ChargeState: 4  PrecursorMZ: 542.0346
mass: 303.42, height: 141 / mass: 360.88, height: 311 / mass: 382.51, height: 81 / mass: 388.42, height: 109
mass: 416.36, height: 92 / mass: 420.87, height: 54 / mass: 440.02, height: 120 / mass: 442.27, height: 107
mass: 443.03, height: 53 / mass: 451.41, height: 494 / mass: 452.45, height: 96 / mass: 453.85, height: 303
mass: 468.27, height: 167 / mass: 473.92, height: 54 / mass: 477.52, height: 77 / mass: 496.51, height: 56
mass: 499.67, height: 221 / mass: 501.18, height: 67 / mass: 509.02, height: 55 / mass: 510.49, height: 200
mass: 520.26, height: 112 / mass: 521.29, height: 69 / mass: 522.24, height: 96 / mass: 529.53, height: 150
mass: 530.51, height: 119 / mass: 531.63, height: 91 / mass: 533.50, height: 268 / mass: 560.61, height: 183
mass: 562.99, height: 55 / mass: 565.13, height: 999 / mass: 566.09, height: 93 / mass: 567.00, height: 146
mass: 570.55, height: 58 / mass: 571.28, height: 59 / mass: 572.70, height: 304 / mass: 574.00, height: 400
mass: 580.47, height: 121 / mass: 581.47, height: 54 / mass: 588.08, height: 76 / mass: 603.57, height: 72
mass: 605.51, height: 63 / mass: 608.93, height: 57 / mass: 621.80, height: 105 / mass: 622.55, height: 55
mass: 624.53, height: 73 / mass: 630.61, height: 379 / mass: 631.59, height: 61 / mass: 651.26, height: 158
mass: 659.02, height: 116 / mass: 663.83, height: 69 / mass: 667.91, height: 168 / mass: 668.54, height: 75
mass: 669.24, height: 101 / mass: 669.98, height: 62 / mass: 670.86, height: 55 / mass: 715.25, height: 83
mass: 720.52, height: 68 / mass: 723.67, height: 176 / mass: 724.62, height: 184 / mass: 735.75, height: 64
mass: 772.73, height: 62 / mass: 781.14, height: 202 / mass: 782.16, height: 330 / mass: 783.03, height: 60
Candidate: [+304.2071]-YHDWLWENHEK[+304.2071]
Match confidence: 0.99
Next best: nothing close
Modifications: a TMTpro tag on the N-terminus and a TMTpro tag on K11 | Chemical formula: C89[13C]14H143N21[15N]4O26 | Precursor mass error: +4.9 ppm | Matched intensity: 43% | Backbone bonds with an ion: 9 of 10 | Source protein: Methyl-CpG-binding domain protein 4 (MBD4, O95243) | Location: 566-576 | Species: Homo sapiens | Neutral mass: 2164.109 Da
Peak annotations: 451.41 [y1]; 574.00 [y6++]; 630.61 [y7++]; 360.88 [b3++]; 572.70 [b10+++]; 453.85 [b4++]; 781.14 [y9++]; 510.49 [b5++]; 723.67 [y8++]; 667.91 [b7++]; 468.27 [b1]; 303.42 [b2++]; 580.47 [y2]; 659.02 [b7-H2O++]; 452.45 [y1 iso1]; 416.36 [y4++]; 603.57 [b6++]; 720.52 [b3]; 605.51 [b2]; 581.47 [y2 iso1]

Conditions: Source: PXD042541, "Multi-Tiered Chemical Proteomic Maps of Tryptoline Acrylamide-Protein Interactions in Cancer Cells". The sample under study is from Homo sapiens. The study maps protein targets of stereochemically defined, alkyne-tagged tryptoline acrylamide electrophiles (stereoprobes) in human cancer cells. It combines protein-directed and cysteine-directed activity-based protein profiling of compound-treated cells. Each run appears to combine several compound treatments in one multiplexed sample. Human cancer cells treated with alkynylated stereoprobes; labelled proteins enriched and analysed by multiplexed chemoproteomic LC-MS/MS on Orbitrap Fusion/Eclipse. Proteins were cut into peptides with trypsin. Fragmentation was carried out by CID. Fragment masses are of low resolution, good to about 0.5 m/z.